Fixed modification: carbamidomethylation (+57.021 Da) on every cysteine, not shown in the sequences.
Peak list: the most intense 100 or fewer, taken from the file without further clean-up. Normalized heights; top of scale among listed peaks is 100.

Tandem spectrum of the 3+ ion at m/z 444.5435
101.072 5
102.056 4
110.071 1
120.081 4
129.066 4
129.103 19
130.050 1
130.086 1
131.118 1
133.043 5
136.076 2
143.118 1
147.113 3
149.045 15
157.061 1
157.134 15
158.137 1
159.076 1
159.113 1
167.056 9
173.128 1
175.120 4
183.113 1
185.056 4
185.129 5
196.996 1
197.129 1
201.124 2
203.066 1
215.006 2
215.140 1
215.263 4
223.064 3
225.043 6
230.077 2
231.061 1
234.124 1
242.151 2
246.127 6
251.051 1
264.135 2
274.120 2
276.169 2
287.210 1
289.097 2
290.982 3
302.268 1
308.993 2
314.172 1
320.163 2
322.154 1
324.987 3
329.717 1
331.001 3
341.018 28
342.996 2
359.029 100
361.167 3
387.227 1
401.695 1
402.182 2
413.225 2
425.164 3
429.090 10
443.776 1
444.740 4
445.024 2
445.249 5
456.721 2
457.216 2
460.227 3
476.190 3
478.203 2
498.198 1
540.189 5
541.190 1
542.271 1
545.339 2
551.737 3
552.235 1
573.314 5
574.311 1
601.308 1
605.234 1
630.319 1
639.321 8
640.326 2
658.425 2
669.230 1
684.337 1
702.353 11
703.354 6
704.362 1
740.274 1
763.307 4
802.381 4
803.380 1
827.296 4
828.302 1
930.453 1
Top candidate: GACLQYPEHTR
Est. probability: 90%
Modified residues: only the fixed ones
Theoretical neutral mass: 1330.6088 Da
Intensity explained: 14%
Precursor neutral mass: 1330.609 Da
Explained peaks:
y_1 +R: 175.12
y_2 +T: 276.17
y_3 +H: 413.23
y_4 +E: 542.27
y_5 +P: 639.32
y_5++: 320.16
y_6 +Y: 802.38
y_6++: 401.70
y_7 +Q: 930.45
b_2 +GA: 129.07
b_3 +C: 289.10
b_4 +L: 402.18
y_7-H2O++: 456.72
y_7-NH3++: 457.22
a_2: 101.07
imm E: 102.06
imm H: 110.07
imm C(cam): 133.04
imm Y: 136.08
y_5 isotope: 640.33
y_6 isotope: 803.38
Another precursor seems to contribute: AIELNNGR, 2+, precursor 443.74. Ions: b_2 185.13, b_3 314.17, y_4 460.23, y_5 573.31, y_6 702.35

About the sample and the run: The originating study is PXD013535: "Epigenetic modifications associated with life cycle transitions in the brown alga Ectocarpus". This one is from Ectocarpus siliculosus. Sample conditions: strain: Ec32; material: histones from isolated nuclei; extract: acid-extracted histones, SDS-PAGE gel band, protease digest. The protease here was trypsin. Spectra from Q Exactive HF-X, fragmentation method HCD.